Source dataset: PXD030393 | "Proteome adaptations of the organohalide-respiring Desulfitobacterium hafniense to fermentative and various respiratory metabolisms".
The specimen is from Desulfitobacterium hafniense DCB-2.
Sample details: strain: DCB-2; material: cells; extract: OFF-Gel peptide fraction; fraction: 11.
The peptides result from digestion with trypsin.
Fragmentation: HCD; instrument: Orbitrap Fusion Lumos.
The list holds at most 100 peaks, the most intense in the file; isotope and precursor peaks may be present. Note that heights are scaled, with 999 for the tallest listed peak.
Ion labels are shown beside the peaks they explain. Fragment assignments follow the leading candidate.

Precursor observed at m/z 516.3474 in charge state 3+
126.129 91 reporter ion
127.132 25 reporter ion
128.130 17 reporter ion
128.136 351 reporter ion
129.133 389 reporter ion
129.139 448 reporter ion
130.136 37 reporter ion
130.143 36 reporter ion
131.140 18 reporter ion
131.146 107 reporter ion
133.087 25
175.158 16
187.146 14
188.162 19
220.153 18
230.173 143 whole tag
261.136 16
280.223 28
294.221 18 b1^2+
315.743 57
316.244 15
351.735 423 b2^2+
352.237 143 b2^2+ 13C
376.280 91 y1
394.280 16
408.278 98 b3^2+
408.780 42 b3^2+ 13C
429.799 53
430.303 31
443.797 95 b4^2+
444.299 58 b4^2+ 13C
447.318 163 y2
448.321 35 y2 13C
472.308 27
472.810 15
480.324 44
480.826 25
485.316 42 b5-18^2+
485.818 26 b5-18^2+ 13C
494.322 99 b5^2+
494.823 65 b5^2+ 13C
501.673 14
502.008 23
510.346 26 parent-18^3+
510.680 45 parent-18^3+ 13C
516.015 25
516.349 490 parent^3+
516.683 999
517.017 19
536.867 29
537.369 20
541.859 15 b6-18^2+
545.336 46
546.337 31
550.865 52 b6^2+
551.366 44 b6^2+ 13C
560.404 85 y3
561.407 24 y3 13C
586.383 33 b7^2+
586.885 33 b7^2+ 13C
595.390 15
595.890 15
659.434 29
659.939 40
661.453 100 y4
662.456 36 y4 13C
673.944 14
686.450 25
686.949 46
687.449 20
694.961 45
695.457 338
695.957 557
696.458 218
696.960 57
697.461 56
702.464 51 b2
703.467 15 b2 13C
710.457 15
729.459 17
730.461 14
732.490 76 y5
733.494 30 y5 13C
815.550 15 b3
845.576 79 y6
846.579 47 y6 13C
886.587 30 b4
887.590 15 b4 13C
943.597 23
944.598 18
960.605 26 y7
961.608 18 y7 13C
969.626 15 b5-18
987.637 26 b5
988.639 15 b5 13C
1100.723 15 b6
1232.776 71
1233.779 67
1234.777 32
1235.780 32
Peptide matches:
#1 [+229.1629]-K[+229.1629]DLATLAK[+229.1629], almost certain, 99%
Modified residues: a TMT 6/10/11-plex tag on the N-terminus, a TMT 6/10/11-plex tag on K1 and a TMT 6/10/11-plex tag on K8
Theoretical neutral mass: 1546.0063 Da
Precursor error: +9.1 ppm
Bond coverage: 7 of 7
Source protein: Rubrerythrin (Dhaf_4567, B8FWS0)
Observed mass: 1546.020 Da
Order not shown by the fragments: none